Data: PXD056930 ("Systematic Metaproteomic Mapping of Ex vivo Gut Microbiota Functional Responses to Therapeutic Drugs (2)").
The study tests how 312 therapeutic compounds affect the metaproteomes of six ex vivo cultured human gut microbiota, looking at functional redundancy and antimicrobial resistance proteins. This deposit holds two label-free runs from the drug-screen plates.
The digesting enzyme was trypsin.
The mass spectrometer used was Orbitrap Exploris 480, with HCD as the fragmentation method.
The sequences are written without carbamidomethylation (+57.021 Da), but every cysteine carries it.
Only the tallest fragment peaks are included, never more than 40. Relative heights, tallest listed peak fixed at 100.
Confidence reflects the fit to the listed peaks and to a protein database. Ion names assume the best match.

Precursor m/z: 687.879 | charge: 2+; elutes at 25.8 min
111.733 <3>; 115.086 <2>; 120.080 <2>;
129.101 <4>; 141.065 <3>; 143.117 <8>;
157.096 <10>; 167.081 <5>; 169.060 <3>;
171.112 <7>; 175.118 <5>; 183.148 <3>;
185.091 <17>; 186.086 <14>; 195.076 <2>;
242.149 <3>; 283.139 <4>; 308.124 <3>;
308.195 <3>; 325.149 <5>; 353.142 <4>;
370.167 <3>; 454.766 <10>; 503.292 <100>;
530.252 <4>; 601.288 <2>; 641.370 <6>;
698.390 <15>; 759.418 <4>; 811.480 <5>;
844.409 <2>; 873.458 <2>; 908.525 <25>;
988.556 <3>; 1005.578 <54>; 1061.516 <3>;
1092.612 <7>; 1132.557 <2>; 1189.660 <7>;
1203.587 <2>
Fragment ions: y10++ (503.292), y10+ (1005.578), y9+ (908.525), int(PS) (185.091), y7+ (698.390), b2+ (186.086), y9++ (454.766), int(PS-CO) (157.096), y11+ (1092.612), y12+ (1189.660), y6+ (641.370), y1+ (175.118), y8+ (811.480), int(PS-H2O) (167.081), b3+ (283.139), b4-NH3+ (353.142), b2-NH3+ (169.060), b4+ (370.167), y10-NH3+ (988.556), int(PPI) (308.195)
Best match: ANPSPPIGPALGQR
Probability correct: 99%
Modified residues: none
Molecular formula: C60H99N19O18
Monoisotopic mass: 1373.7415 Da
Explained intensity: 82%
Backbone bonds with an ion: 8 of 13
Order taken from the database: A1-N2, P9-Q13
Probable co-eluting peptide: AVAAGMNPMDLKR (2+, m/z 687.35): b2+ (171.112), b3+ (242.149), y6+ (759.418), y7+ (873.458), y9+ (1061.516), y10+ (1132.557), y11+ (1203.587)